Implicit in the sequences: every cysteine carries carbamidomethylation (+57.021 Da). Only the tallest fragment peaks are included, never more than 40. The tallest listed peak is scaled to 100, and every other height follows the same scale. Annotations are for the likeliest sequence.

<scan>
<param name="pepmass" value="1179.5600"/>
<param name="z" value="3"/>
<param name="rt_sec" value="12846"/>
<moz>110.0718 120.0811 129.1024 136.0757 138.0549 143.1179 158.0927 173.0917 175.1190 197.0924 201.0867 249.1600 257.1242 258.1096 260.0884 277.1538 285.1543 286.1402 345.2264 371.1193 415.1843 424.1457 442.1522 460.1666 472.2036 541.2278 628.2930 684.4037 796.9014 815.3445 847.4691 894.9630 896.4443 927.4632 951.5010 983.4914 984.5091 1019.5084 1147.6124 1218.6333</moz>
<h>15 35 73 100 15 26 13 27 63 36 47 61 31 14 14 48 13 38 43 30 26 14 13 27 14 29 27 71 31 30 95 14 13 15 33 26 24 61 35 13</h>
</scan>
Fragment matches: 175.1190 [y1 +R]; 345.2264 [y3 +AV]; 684.4037 [y6 +PLE]; 847.4691 [y7 +Y]; 1019.5084 [y9 +GD]; 1147.6124 [y10 +K]; 796.9014 [y15^2]; 158.0927 [y1-NH3]; 257.1242 [int ANA]; 260.0884 [int GSD]; 285.1543 [int VAN]; 286.1402 [int DVA]; 136.0757 [imm(Y)]
Hits:
1. [+42.0106]-AEGSDVANAVLDGADCIMLSGETAKGDYPLEAVR (confidence 55%)
Measured neutral mass: 3535.658 Da

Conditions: This one is from Homo sapiens. Recorded for this sample: material: fibroblast cells; treatment: interleukin 1-beta; extract: nuclear protein fraction; method: data-dependent LC-MS/MS, Q Exactive, label-free. The proteins had been digested by trypsin. MS/MS fragmentation: HCD.